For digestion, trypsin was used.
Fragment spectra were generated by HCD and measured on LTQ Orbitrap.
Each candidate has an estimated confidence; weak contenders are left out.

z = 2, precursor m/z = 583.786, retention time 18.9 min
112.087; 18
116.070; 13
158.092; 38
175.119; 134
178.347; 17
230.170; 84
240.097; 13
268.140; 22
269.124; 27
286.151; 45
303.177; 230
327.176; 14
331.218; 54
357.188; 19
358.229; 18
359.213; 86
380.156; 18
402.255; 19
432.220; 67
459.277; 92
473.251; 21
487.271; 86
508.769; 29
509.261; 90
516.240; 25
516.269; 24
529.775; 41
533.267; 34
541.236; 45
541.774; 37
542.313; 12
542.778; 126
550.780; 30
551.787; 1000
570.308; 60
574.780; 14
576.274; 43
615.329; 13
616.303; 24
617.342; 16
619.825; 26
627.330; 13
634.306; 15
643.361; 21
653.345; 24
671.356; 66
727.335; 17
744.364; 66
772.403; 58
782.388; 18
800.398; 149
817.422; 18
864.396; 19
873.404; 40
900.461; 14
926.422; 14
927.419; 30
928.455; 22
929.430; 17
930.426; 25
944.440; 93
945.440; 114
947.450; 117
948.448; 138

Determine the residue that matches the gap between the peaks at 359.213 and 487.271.
A gap of 128.058 fits glutamine (Q), residue mass 128.059.

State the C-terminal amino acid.
It is arginine (R).

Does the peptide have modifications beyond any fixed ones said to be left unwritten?
Reportable modification: yes; a TMT 6/10/11-plex tag on the N-terminus and oxidation on M3.

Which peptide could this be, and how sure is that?
#1 [+229.1629]-EQM[+15.9949]TEQR	0.99

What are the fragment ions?
* 112.09 = R-NH3 immonium
* 158.09 = y1-NH3+
* 175.12 = y1+
* 230.17 = whole tag
* 286.15 = y2-NH3+
* 303.18 = y2+
* 331.22 = a1+
* 359.21 = b1+
* 432.22 = y3+
* 459.28 = a2+
* 487.27 = b2+
* 516.24 = y4-NH3+
* 533.27 = y4+
* 551.79 = prec-CH4SO++
* 570.31 = b3-CH4SO+
* 574.78 = prec-H2O++
* 616.30 = y5-CH4SO+
* 634.31 = b3+
* 671.36 = b4-CH4SO+
* 744.36 = y6-CH4SO+
* 800.40 = b5-CH4SO+
* 864.40 = b5+
* 928.46 = b6-CH4SO+

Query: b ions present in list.
b1, b2, b3 and b5.

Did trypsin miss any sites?
Zero.